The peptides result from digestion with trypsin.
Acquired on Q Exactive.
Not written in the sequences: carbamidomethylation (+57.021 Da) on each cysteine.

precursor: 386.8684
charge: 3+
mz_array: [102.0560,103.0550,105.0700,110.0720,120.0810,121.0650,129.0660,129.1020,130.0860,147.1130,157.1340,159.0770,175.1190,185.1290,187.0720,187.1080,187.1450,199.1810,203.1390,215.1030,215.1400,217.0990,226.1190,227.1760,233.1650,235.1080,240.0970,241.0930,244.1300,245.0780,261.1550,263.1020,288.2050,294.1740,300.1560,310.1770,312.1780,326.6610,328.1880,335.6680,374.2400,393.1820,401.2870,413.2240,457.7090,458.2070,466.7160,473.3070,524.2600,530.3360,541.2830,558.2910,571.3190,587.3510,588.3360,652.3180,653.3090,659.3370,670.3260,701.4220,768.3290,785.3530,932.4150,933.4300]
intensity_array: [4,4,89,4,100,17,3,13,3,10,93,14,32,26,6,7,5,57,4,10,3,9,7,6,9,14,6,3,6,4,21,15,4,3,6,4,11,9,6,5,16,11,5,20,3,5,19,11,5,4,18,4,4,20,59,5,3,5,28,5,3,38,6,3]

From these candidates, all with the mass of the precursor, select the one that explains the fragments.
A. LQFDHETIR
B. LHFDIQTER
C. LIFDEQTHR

The answer is C.

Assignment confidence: almost certain
Ions assigned:
  102.06 E immonium
  110.07 H immonium
  120.08 F immonium
  175.12 y1
  199.18 a2
  227.18 b2
  235.11 internal-FD-CO
  245.08 internal-DE
  263.10 internal-FD
  312.18 y2
  326.66 y5-H2O++
  335.67 y5++
  374.24 b3
  393.18 y6++
  413.22 y3
  457.71 y7-H2O++
  458.21 y7-NH3++
  466.72 y7++
  524.26 y4-NH3
  541.28 y4
  652.32 y5-H2O
  653.31 y5-NH3
  670.33 y5
  768.33 y6-NH3
  785.35 y6
  932.42 y7